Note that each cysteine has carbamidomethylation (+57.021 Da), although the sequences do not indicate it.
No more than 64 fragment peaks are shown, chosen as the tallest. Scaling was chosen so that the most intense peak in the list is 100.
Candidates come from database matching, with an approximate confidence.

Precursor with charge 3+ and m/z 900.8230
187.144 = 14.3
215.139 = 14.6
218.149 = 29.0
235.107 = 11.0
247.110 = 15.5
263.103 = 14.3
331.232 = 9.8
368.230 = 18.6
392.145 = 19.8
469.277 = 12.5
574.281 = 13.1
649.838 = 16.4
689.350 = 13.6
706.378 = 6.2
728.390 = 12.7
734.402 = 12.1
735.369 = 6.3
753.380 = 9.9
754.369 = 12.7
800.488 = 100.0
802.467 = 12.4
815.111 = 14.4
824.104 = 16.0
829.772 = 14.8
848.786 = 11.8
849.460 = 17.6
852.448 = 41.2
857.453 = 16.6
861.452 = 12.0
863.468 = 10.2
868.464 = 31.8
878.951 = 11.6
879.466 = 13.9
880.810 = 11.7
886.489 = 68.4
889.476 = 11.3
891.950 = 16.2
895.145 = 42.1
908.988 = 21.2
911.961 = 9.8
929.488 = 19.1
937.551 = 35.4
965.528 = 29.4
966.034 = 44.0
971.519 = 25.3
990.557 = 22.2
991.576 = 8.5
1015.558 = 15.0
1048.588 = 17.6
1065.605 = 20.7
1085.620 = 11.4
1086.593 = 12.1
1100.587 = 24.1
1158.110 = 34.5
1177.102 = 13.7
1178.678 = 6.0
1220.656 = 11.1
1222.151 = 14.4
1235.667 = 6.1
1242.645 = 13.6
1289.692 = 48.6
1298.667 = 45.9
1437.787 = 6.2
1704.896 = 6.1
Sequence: (+43.01)-LTKDGNVLLHEMQIQHPTASLIAK (85%) / LTK(+43.01)DGNVLLHEMQIQHPTASLIAK (10%)
Modifications: carbamylation on the N-terminus | Formula: C118H198N34O36S | Calculated monoisotopic mass: 2699.4429 Da | Precursor error: +1.6 ppm | Bond coverage: 14 of 23 | Protein match: T-complex protein 1 subunit zeta (CCT6A, P40227) | Residues: 56-79 | Taxon: Homo sapiens
Interpreted peaks (top candidate): {"218.149": "y2", "331.232": "y3", "368.230": "b3-H2O", "469.277": "y9++", "689.350": "b12-NH3++", "753.380": "b7-H2O", "754.369": "b7-NH3", "800.488": "y8", "815.111": "y22+++", "848.786": "y23+++", "852.448": "y15++", "895.145": "prec-NH3+++", "908.988": "y16++", "937.551": "y9", "965.528": "y17++", "966.034": "y17++ isotope", "1048.588": "y10-NH3", "1065.605": "y10", "1100.587": "y20++", "1158.110": "y21++", "1177.102": "b21-NH3++", "1178.678": "y11", "1222.151": "y22++", "1437.787": "y13"}

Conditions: Species: Homo sapiens. Cleaved with trypsin. MS2 fragmentation method: HCD.